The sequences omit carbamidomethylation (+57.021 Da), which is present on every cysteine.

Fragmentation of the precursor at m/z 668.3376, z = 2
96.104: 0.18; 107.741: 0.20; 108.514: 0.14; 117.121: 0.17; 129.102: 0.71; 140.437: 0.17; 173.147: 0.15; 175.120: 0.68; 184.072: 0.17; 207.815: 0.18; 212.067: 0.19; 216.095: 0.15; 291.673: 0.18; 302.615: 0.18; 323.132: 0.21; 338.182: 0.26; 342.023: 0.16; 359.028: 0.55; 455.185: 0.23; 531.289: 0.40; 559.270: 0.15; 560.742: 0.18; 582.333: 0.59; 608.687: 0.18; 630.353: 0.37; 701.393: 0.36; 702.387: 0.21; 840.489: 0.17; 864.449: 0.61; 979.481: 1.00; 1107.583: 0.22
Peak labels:
175.120  y1
212.067  b2-NH3
455.185  b4-NH3
531.289  y4
630.353  y5
701.393  y6
864.449  y7
979.481  y8
1107.583  y9
Putative peptide: NNKDYAVQIDR
Reliability: almost certain, 99%
Close rivals: none found
Modified residues: none | Molecular formula: C56H90N18O20 | Matched intensity: 44% | Bond coverage: 7 of 10 | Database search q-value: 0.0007 | Protein match: Eukaryotic translation initiation factor 3 subunit C (NIP1, A0A1L9UYV2) | Taxon: Aspergillus brasiliensis | Neutral mass: 1334.661 Da

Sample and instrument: Species of origin: Aspergillus brasiliensis CBS 101740. The sample: strain: CBS 101740; material: conidia; treatment: untreated control; dose: 0 J/cm2. The proteins were cleaved with trypsin. Instrument used: Q Exactive HF.